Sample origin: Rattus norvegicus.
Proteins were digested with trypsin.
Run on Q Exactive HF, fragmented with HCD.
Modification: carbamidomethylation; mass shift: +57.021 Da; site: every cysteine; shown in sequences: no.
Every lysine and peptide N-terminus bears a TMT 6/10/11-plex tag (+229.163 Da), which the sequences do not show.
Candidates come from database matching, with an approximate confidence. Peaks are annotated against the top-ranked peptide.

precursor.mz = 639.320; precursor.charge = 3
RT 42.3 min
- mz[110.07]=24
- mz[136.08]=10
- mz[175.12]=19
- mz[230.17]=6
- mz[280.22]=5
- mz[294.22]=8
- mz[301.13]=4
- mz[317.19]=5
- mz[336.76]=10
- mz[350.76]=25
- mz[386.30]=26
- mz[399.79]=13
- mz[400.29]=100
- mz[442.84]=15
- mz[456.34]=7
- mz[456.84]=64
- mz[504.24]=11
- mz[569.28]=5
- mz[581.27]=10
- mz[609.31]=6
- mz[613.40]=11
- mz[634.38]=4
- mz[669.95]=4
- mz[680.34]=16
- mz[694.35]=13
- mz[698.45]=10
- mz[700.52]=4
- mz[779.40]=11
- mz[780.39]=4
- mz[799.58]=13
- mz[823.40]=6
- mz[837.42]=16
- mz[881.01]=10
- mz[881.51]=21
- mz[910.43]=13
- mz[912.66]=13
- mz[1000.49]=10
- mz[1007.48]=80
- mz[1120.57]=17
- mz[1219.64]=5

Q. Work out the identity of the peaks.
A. {"110.07": "immonium H", "175.12": "y1", "680.34": "y6", "837.42": "b5", "779.40": "y7", "136.08": "immonium Y", "1000.49": "b6", "230.17": "tag ion", "609.31": "b3", "317.19": "y3", "569.28": "b7^2"}

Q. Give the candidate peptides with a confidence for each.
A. YTDIDYHVFTDAAR (confidence 99%)

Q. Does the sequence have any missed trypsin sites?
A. Zero missed sites.

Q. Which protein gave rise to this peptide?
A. GPI alpha-1,4-mannosyltransferase I, catalytic subunit (Pigm, Q9EQY6), residues 47 to 60.

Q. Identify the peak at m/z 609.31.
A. At m/z 609.31: b3, corresponding to the first 3 residues (YTD), charge 1+.

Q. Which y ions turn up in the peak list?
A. y1, y3, y6 and y7.